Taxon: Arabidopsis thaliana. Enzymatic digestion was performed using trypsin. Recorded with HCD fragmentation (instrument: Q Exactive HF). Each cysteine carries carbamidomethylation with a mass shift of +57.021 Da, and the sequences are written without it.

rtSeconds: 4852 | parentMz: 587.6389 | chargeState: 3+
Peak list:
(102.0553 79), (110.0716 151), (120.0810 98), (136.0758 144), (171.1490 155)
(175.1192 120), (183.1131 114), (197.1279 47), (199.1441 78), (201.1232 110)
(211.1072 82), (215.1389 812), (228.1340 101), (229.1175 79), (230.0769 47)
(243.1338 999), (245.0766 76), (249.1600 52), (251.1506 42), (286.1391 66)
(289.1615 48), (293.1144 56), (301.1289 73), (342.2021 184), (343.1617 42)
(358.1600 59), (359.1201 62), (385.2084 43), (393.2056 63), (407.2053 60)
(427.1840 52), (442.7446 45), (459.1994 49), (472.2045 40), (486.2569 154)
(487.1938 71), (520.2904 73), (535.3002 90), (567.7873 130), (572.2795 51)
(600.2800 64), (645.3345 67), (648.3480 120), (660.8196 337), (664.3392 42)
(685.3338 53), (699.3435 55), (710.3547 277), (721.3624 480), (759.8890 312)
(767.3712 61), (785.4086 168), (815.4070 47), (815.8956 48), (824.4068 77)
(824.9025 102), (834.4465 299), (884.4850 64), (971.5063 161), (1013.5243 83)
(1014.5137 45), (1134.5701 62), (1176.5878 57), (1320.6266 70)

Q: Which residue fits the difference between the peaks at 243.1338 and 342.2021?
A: The gap comes to 99.0683. The residue that fits is valine (V), residue mass 99.0684.

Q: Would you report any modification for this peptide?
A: The answer is no.

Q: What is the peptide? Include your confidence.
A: LEVVGEYHLGEFVNR
ID confidence: secure

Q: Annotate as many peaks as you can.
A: 102.0553 -> E immonium; 110.0716 -> H immonium; 120.0810 -> F immonium; 136.0758 -> Y immonium; 171.1490 -> internal VV-CO; 175.1192 -> y1+; 199.1441 -> internal VV; 201.1232 -> internal EV-CO; 211.1072 -> internal EV-H2O; 215.1389 -> a2+; 229.1175 -> internal EV; 243.1338 -> b2+; 251.1506 -> internal HL; 286.1391 -> internal VGE; 289.1615 -> y2+; 293.1144 -> internal EY; 301.1289 -> internal YH; 342.2021 -> b3+; 385.2084 -> internal EVVG; 486.2569 -> y8++; 487.1938 -> internal GEYH; 535.3002 -> y4+; 567.7873 -> y9++; 660.8196 -> y11++; 664.3392 -> y5+; 710.3547 -> y12++; 721.3624 -> y6+; 759.8890 -> y13++; 815.4070 -> y14-H2O++; 815.8956 -> y14-NH3++; 824.4068 -> y14++; 824.9025 -> y14++ isotope; 834.4465 -> y7+; 971.5063 -> y8+; 1134.5701 -> y9+; 1320.6266 -> y11+
Further peaks fit a co-eluting peptide: LNDELYEVHQIMTR (3+, m/z 587.63): 228.1340 -> b2+; 343.1617 -> b3+; 407.2053 -> y3+; 472.2045 -> b4+; 520.2904 -> y4+; 648.3480 -> y5+; 785.4086 -> y6+; 1013.5243 -> y8+; 1176.5878 -> y9+